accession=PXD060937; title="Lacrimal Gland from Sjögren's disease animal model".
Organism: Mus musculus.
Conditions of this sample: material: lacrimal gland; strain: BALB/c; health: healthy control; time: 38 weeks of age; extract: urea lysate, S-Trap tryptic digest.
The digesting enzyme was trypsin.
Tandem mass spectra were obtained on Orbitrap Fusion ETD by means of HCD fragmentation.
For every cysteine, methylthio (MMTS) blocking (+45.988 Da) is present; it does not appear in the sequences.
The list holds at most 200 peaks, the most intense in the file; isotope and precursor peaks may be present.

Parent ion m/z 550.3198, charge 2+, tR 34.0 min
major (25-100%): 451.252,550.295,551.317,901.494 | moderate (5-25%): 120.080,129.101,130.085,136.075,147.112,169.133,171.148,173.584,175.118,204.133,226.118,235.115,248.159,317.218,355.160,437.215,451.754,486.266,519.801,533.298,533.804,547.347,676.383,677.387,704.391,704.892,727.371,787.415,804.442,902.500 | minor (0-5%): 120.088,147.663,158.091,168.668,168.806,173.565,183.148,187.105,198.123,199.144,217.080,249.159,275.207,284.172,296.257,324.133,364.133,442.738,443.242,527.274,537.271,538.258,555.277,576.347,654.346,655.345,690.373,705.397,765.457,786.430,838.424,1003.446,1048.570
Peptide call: VVPQESLVTK [high]
Formula: C49H86N12O16
Calculated mass: 1098.6285 Da
Precursor mass error: -3.1 ppm
Explained intensity: 41%
Backbone bonds with an ion: 6 of 9
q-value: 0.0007
Species: Mus musculus
Precursor neutral mass: 1098.625 Da
Order taken from the database: S6-V8
Annotated peaks:
451.252,y8(2+)
901.494,y8
451.754,y8(2+) iso1
171.148,a2
676.383,y6
129.101,y1-18
147.112,y1
804.442,y7
355.160,internal-PQE
902.500,y8 iso1
248.159,y2
130.085,y1-17
677.387,y6 iso1
787.415,y7-17
547.347,y5
555.277,internal-PQESL
654.346,internal-PQESLV
443.242,y8-17(2+) iso1
442.738,y8-17(2+)
199.144,b2
655.345,internal-PQESLV iso1
786.430,y7-18